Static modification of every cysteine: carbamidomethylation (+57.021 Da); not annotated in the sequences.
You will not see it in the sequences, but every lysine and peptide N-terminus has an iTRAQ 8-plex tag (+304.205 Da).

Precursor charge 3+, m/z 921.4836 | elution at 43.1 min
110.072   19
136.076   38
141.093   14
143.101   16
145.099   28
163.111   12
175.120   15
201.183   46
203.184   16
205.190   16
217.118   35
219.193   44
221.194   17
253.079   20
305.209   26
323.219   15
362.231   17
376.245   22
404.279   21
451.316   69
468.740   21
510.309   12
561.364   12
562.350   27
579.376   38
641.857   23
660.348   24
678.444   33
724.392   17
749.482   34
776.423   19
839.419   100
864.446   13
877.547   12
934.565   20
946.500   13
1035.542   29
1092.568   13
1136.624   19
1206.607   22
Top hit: ANSFDPVGNLGSYSDGGAAVQK (confidence 99%)
Mods: only the fixed ones | Theoretical neutral mass: 2761.4132 Da | Cleavages seen: 13 of 21 | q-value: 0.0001 | Precursor neutral mass: 2761.429 Da | Peptide ends: one end was not made by the enzyme | Order taken from the database: N2-F4, P6-V7, L10-Y13, S14-D15, G17-A18
Interpreted peaks:
| m/z | ion |
|---|---|
| 136.076 | immonium Y |
| 376.245 | b1 |
| 451.316 | y1 |
| 561.364 | y2-H2O |
| 562.350 | y2-NH3 |
| 579.376 | y2 |
| 678.444 | y3 |
| 724.392 | b4 |
| 749.482 | y4 |
| 839.419 | b5 |
| 864.446 | y15^2 |
| 877.547 | y6 |
| 934.565 | y7 |
| 1035.542 | b7 |
| 1092.568 | b8 |
| 1136.624 | y9 |
| 1206.607 | b9 |

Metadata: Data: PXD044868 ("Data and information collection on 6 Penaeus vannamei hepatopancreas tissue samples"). The sample material stems from Penaeus vannamei. Proteins were proteolysed with trypsin. Analysis was carried out on Q Exactive HF.